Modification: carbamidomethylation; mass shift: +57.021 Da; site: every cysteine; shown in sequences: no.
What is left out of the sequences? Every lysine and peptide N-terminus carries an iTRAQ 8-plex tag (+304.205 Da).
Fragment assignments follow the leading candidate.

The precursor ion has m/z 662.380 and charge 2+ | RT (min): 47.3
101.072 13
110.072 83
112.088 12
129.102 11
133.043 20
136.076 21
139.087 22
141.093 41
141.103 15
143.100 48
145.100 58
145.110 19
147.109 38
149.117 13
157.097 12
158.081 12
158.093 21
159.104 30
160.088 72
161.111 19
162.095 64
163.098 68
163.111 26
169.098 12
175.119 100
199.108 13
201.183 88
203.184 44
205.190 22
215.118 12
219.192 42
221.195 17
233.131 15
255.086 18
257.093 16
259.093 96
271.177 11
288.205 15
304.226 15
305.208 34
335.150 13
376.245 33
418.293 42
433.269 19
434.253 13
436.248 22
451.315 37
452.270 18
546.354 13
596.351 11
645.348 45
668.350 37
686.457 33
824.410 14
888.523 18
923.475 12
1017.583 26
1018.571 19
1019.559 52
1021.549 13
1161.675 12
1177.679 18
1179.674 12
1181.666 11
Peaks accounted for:
y1: 175.119
y2: 288.205
y6: 686.457
y8: 888.523
b1: 436.248
b5: 824.410
b6: 923.475
y1-17: 158.093
y2-17: 271.177
b7-18: 1018.571
immonium R-17: 112.088
Rank 1: MSDSVVLLR (85%)
Modified residues: only the fixed ones
Elemental formula: C50[13C]7H102N15[15N]O17S
Calculated monoisotopic mass: 1322.7535 Da
Measured neutral mass: 1322.745 Da
Peptide ends: one end was not made by the enzyme

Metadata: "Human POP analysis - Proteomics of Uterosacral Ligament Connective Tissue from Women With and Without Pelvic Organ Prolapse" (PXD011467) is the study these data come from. organism=Homo sapiens. Sample conditions: material: uterosacral ligament connective tissue. The proteins were cleaved with trypsin. MS used: Q Exactive.